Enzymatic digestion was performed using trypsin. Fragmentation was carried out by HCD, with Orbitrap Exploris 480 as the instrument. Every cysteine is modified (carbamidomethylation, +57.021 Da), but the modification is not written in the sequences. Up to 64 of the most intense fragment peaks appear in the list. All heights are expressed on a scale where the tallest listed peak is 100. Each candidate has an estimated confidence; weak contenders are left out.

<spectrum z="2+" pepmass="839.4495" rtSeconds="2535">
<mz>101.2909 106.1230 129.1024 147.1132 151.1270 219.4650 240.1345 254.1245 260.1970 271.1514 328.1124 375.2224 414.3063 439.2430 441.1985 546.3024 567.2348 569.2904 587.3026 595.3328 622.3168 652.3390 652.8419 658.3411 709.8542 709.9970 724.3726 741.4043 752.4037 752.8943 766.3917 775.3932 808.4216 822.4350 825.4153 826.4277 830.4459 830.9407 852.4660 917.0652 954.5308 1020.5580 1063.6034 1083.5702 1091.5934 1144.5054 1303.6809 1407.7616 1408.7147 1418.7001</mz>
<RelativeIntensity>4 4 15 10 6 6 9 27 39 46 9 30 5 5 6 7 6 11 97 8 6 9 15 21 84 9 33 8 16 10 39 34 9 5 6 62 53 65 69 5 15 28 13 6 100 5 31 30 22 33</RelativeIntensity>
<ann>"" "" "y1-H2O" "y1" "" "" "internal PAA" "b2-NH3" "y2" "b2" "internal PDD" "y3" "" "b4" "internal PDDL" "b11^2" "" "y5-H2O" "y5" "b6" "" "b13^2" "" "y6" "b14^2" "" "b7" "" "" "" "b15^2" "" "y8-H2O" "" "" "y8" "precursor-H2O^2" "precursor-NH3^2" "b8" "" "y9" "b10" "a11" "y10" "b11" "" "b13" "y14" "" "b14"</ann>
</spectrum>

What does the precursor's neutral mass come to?
M = (m/z − 1.00728) × 2 = 1676.884 Da.

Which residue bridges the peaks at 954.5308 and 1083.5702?
gap=129.0394; residue=glutamate (E); residue mass=129.0426

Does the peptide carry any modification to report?
The answer is no.

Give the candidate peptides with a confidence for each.
NRPAGVEKPAAPDDLK (prob. 0.99)

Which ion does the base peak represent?
The identity of the m/z 1091.5934 peak is b11: the first 11 residues (NRPAGVEKPAA), charge 1+.

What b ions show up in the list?
b2, b4, b6, b7, b8, b10, b11, b13, b14 and b15.

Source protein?
NADH-quinone oxidoreductase subunit E (nqo2, Q1MIL1, Rhizobium johnstonii), residues 299 to 314 (other genes whose proteins hold it: 6).